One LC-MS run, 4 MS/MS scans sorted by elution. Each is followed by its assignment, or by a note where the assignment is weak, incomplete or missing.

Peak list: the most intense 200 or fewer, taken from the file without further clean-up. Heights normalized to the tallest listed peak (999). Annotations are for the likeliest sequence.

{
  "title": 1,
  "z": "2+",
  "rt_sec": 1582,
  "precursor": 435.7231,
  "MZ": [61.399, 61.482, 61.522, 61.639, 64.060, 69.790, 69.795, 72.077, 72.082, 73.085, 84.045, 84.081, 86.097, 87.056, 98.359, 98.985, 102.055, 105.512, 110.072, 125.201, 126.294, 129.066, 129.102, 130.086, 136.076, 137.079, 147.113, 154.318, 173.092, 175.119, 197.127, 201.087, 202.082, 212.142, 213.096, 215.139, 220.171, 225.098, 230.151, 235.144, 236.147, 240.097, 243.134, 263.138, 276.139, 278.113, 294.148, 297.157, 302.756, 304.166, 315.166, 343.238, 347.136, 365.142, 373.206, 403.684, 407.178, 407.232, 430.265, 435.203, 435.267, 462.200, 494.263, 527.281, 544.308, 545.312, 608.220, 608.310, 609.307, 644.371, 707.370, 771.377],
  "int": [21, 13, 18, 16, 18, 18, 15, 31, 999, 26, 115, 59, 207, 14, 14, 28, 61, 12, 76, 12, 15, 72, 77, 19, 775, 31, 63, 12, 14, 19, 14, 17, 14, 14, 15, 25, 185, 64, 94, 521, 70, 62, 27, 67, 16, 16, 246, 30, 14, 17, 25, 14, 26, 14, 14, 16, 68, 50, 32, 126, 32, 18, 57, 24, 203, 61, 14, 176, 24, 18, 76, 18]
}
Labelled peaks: 72.08 -> immonium V; 136.08 -> immonium Y; 235.14 -> a2; 294.15 -> y2; 86.10 -> immonium L/I; 544.31 -> y5-CH4SO; 608.31 -> y5; 230.15 -> y2-CH4SO; 129.10 -> y1-H2O; 707.37 -> y6-CH4SO; 236.15 -> a2 iso1; 263.14 -> b2; 147.11 -> y1; 545.31 -> y5-CH4SO iso1; 84.08 -> immonium K-NH3; 494.26 -> y4; 407.23 -> y3; 430.27 -> y4-CH4SO; 137.08 -> immonium Y iso1; 297.16 -> int. NSI-H2O; 347.14 -> int. YNS-H2O; 73.09 -> immonium V iso1; 315.17 -> int. NSI; 130.09 -> y1-NH3; 771.38 -> y6; 462.20 -> int. NSIM[Oxidation]; 276.14 -> y2-H2O; 278.11 -> int. YN; 87.06 -> immonium N; 365.14 -> int. YNS; 202.08 -> int. NS
Peptide: VYNSIM[Oxidation]K
How sure: confident
Other contenders: nothing close

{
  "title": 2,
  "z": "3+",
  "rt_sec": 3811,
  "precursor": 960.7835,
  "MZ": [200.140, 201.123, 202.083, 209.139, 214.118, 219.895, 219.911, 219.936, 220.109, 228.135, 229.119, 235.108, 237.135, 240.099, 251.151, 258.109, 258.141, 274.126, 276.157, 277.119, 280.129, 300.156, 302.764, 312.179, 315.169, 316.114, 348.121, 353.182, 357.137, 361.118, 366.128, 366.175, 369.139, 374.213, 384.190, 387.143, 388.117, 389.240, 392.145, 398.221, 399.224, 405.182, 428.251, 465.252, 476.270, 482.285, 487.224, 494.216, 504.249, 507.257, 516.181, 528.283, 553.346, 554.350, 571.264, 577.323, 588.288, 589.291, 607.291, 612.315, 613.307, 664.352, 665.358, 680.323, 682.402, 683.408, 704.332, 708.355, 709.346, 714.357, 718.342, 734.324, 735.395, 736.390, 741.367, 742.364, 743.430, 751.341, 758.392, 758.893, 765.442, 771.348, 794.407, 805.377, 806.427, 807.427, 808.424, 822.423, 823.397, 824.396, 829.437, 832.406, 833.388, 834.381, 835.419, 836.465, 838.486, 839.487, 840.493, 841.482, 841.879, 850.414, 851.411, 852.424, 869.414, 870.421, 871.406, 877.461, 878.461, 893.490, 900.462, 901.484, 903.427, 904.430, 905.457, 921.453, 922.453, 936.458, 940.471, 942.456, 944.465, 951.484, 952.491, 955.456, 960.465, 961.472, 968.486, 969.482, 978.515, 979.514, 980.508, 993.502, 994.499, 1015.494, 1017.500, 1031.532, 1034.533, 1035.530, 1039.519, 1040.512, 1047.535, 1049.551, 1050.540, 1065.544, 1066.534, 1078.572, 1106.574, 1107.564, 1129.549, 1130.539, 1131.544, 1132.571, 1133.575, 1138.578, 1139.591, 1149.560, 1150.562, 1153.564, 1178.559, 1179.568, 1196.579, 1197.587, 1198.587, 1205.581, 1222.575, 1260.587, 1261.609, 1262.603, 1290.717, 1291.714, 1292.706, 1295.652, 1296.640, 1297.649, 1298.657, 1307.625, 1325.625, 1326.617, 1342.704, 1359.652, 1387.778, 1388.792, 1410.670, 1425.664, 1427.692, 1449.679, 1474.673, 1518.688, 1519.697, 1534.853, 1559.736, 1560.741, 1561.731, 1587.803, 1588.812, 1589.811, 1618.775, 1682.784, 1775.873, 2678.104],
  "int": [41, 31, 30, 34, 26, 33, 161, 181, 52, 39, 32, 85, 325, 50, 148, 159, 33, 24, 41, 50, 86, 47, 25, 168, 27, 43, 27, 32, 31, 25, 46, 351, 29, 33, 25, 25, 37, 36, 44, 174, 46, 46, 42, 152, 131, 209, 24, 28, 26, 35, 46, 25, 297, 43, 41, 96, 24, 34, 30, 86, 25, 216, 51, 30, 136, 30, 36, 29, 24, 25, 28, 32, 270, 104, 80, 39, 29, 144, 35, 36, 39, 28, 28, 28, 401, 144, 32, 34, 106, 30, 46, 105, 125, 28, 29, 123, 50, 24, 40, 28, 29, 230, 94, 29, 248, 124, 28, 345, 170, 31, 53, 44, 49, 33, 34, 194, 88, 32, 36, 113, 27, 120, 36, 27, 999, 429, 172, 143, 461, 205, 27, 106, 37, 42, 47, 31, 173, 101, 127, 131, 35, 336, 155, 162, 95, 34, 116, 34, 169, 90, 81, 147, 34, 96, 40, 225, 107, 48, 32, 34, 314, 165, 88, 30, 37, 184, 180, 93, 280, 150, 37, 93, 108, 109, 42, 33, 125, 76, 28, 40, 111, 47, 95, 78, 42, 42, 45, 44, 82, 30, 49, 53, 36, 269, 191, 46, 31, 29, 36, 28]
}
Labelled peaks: 366.18 -> b3; 237.14 -> b2; 1196.58 -> y11-CH4SO; 869.41 -> b7; 482.29 -> y4; 1260.59 -> y11; 968.49 -> b8; 1129.55 -> y10; 312.18 -> y2; 1197.59 -> y11-CH4SO iso1; 1065.54 -> y10-CH4SO; 465.25 -> b4; 751.34 -> b13-NH3++; 969.48 -> b8 iso1; 682.40 -> y6; 1039.52 -> b9; 870.42 -> b7 iso1; 1295.65 -> y12-CH4SO; 1198.59 -> y11-CH4SO iso2; 612.32 -> b5; 1519.70 -> b13 iso1; 741.37 -> b6; 900.46 -> y8; 1153.56 -> b10; 366.13 -> int. SYD; 829.44 -> y7; 405.18 -> int. M[Oxidation]SLG; 1474.67 -> y13; 1518.69 -> b13; 1015.49 -> y9; 1359.65 -> y12; 765.44 -> y7-CH4SO; 742.36 -> b6 iso1; 1222.58 -> b11-H2O; 209.14 -> a2; 683.41 -> y6 iso1; 680.32 -> y12++; 348.12 -> int. SYD-H2O; 504.25 -> int. VFEQ; 361.12 -> int. MND
Peptide: VHEVFEQVANSYDVMNDAM[Oxidation]SLGIHR at M+3
How sure: confident
Other contenders: nothing close

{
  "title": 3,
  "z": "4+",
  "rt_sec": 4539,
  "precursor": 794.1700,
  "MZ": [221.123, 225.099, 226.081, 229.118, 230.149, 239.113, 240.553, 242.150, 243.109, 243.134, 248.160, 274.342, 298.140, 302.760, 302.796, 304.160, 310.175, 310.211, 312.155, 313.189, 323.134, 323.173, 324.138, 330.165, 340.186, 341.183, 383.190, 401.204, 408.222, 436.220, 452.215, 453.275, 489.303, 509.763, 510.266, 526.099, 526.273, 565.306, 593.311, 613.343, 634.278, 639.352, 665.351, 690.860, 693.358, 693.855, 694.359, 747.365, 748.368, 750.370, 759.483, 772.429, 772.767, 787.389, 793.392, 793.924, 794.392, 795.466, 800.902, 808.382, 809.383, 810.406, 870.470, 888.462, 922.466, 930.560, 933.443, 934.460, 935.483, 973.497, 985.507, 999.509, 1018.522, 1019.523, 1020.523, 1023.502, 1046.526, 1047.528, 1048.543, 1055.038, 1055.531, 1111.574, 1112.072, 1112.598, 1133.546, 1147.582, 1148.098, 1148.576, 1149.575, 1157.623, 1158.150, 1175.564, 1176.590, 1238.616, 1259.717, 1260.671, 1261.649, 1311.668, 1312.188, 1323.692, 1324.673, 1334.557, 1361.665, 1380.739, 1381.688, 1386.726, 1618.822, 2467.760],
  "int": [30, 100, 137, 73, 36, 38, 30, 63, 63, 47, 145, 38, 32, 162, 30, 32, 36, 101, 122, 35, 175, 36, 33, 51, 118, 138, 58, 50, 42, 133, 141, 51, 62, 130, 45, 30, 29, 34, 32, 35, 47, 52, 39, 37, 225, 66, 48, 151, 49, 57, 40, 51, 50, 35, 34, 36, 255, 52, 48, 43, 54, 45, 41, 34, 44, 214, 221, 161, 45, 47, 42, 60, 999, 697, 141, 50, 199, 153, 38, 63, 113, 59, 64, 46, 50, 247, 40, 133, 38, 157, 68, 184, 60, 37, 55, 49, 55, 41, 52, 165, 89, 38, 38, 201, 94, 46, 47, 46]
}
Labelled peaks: 1046.53 -> y19-NH3++; 323.13 -> b3-NH3; 248.16 -> y2; 226.08 -> b2-NH3; 436.22 -> b4-NH3; 312.16 -> int. TDL-H2O; 1055.53 -> y19++ iso1; 310.21 -> int. PLV; 225.10 -> b2-H2O; 1112.07 -> y20++ iso1; 242.15 -> int. VAA; 1055.04 -> y19++; 243.11 -> b2; 1111.57 -> y20++; 750.37 -> b7-H2O; 330.17 -> int. TDL; 401.20 -> int. TDLA; 800.90 -> y15-H2O++; 973.50 -> y18++; 1618.82 -> y15; 935.48 -> b9-NH3; 985.51 -> y8; 870.47 -> y7; 1311.67 -> y24++; 690.86 -> y13++; 230.15 -> y2-H2O; 888.46 -> b16-H2O++; 324.14 -> b3-NH3 iso1
Peptide: QNPLVTDLALYDIVHTPGVAADLSH[Carbamidomethyl]IDTK
How sure: unlikely
Other contenders: QNPLVTDLALYDIVH[Carbamidomethyl]TPGVAADLSHIDTK [unlikely]
The site of the modification is ambiguous.

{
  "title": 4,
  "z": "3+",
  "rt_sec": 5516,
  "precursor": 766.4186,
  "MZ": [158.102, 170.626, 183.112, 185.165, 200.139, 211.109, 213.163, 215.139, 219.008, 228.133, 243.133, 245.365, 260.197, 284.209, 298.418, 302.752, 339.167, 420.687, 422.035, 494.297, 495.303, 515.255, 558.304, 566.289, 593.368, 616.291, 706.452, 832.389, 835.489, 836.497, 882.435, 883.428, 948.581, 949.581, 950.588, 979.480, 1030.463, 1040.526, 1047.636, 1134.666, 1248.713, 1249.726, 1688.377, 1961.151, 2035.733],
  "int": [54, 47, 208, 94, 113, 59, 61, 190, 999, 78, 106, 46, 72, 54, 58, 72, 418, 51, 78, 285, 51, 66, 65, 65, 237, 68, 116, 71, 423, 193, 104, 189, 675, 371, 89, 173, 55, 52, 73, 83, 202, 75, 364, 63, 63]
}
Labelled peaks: 948.58 -> y8; 835.49 -> y7; 339.17 -> b3-NH3; 949.58 -> y8 iso1; 494.30 -> y4; 593.37 -> y5; 1248.71 -> y11; 836.50 -> y7 iso1; 215.14 -> int. IE-CO; 883.43 -> b8-NH3; 706.45 -> y6; 200.14 -> a2; 243.13 -> int. IE; 882.44 -> b8-H2O; 950.59 -> y8 iso2; 1134.67 -> y10; 228.13 -> b2; 1249.73 -> y11 iso1; 1047.64 -> y9; 260.20 -> y2; 566.29 -> b5-H2O; 211.11 -> b2-NH3; 1030.46 -> b9-NH3; 495.30 -> y4 iso1
Peptide: QVQLDTNTFNSVIEIVSFLK at M+2
How sure: confident
Other contenders: nothing close

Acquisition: Taxon: Drosophila melanogaster. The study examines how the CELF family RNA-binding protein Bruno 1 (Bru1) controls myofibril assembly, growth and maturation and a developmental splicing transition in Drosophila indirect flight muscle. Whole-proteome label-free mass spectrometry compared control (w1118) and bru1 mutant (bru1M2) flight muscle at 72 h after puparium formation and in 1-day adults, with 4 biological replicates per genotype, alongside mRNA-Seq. Conditions of this sample: material: flight muscle. Cleavage enzyme: trypsin. Acquisition details: instrument Q Exactive HF, fragmentation HCD.